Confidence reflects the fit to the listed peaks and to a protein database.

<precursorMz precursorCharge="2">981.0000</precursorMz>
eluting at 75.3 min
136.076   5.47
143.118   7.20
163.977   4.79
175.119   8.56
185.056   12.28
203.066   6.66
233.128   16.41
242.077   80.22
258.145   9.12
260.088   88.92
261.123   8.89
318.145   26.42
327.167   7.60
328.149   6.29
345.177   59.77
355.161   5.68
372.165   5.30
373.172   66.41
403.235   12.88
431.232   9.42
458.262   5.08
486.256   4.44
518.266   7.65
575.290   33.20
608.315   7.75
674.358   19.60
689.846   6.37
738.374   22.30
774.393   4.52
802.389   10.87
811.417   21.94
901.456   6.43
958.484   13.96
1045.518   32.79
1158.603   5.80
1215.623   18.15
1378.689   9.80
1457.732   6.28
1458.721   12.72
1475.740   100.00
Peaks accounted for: Y immonium (136.076); y1 (175.119); b2-H2O (185.056); b2 (203.066); PY-CO internal (233.128); b3-H2O (242.077); SGL internal (258.145); b3 (260.088); PY internal (261.123); PYG internal (318.145); a4 (345.177); b4-H2O (355.161); SFH internal (372.165); b4 (373.172); y3 (431.232); a5 (458.262); b5 (486.256); y4 (518.266); y5 (575.290); y11(2+) (608.315); y6 (674.358); y12(2+) (689.846); y13(2+) (738.374); y7 (811.417); y8 (958.484); y9 (1045.518); y10 (1158.603); y11 (1215.623); y12 (1378.689); y13-H2O (1457.732); y13-NH3 (1458.721); y13 (1475.740)
Proposed peptide: DSGLIPYGISFHVGSQQR - 99%
Theoretical neutral mass: 1959.9803 Da
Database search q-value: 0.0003
From protein: ornithine decarboxylase (TDE_1109, Q73NP3)
Precursor neutral mass: 1959.985 Da
Residues the ladder does not order: D1-S2

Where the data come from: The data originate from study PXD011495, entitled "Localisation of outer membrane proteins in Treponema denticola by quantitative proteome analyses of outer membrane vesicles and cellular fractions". In terms of species, the sample is from Treponema denticola ATCC 35405. The sample: strain: ATCC 35405. For digestion, trypsin was used. The instrument was Q Exactive, and the fragmentation method was HCD.